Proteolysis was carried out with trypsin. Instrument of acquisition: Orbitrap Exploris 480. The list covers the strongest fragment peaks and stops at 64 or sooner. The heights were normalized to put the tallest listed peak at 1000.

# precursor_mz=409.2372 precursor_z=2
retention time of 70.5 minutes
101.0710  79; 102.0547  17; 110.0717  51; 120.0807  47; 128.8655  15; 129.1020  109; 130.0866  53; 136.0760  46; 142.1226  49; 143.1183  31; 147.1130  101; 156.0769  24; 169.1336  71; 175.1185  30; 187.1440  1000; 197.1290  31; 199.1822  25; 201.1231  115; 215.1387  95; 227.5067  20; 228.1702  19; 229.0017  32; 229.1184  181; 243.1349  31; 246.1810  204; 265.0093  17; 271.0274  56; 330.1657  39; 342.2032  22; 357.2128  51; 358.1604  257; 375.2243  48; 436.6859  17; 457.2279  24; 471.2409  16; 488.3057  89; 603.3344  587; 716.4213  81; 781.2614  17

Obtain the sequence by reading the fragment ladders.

The precursor ion at m/z 409.2372 carries charge 2+, so its neutral mass is 816.460 Da.

y ions in order from the C-terminus, measured from water plus a proton (19.018):
y1 147.1130: +128.0952 = K
y2 246.1810: +99.0680 = V
y3 375.2243: +129.0433 = E
y4 488.3057: +113.0814 = L/I
y5 603.3344: +115.0287 = D
y6 716.4213: +113.0869 = L/I
Delta mass, final y ion to intact peptide (MH+): 101.05 = T

b ions in order from the N-terminus, measured from a proton (1.007):
b2 215.1387: +214.1314 = a mass that would fit L/I + T
b3 330.1657: +115.0270 = D

We match the spectrum to TIDLEVK, calculated mass 816.459 Da. Telling L from I takes more than these masses.

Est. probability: 99%
Fragment annotation: 147.11 (y1+), 246.18 (y2+), 375.22 (y3+), 488.31 (y4+), 603.33 (y5+), 716.42 (y6+), 215.14 (b2+), 330.17 (b3+), 129.10 (y1-H2O+), 130.09 (y1-NH3+), 228.17 (y2-H2O+), 357.21 (y3-H2O+), 197.13 (b2-H2O+), 187.14 (a2+), 201.12 (internal ID-CO), 229.12 (internal ID), 243.13 (internal LE), 342.20 (internal IDL), 358.16 (internal DLE), 457.23 (internal DLEV), 471.24 (internal IDLE), 102.05 (E immonium)